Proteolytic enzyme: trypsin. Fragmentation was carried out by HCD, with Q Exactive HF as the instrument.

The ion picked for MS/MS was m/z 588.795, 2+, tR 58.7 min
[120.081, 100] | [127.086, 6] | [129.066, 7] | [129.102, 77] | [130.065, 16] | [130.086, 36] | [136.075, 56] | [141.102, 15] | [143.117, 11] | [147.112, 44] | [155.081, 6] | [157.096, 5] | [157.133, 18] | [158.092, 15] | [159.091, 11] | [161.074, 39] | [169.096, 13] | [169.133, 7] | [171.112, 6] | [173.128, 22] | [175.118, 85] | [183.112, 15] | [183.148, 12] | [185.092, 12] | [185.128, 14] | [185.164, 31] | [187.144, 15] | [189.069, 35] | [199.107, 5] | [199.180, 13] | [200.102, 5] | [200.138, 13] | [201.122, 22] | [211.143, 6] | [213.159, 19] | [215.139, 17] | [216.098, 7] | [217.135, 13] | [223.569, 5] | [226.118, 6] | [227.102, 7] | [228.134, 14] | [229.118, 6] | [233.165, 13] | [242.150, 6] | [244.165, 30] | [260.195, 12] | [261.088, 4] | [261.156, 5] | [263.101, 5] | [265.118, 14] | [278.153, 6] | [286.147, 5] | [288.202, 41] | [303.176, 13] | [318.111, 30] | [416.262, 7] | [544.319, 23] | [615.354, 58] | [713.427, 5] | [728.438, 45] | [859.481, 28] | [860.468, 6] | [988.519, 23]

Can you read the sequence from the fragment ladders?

The uncharged mass of the precursor at m/z 588.795 (2+) is 1175.575 Da.

y ladder (C-terminus first), start = water + proton (19.018):
y1 175.118: +156.100 = R
y2 303.176: +128.058 = Q
y3 416.262: +113.086 = L/I
y4 544.319: +128.057 = Q
y5 615.354: +71.035 = A
y6 728.438: +113.084 = L/I
y7 859.481: +131.043 = M
y8 988.519: +129.038 = E
Gap between the last y ion and the whole peptide (MH+): 188.06 = a gap that fits G + M, or S + T (order open)

b series, read from the N-terminus, beginning at a proton (1.007):
b2 189.069: +188.062 = a gap that fits G + M, or S + T (order open)
b3 318.111: +129.042 = E

That gives [gap 188.062]EMLAQLQR; these steps do not settle the rest. Any L could be I.

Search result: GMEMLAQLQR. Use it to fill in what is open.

188.062 Da is GM, whose residues add up to 188.062.
The peptide's calculated mass is 1175.579 Da.

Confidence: 99%
Fragment ions: 175.118 is y1, 615.354 is y5, 728.438 is y6, 161.074 is a2, 189.069 is b2, 318.111 is b3, 859.481 is y7, 544.319 is y4, 988.519 is y8, 158.092 is y1-NH3, 303.176 is y2, 416.262 is y3, 286.147 is y2-NH3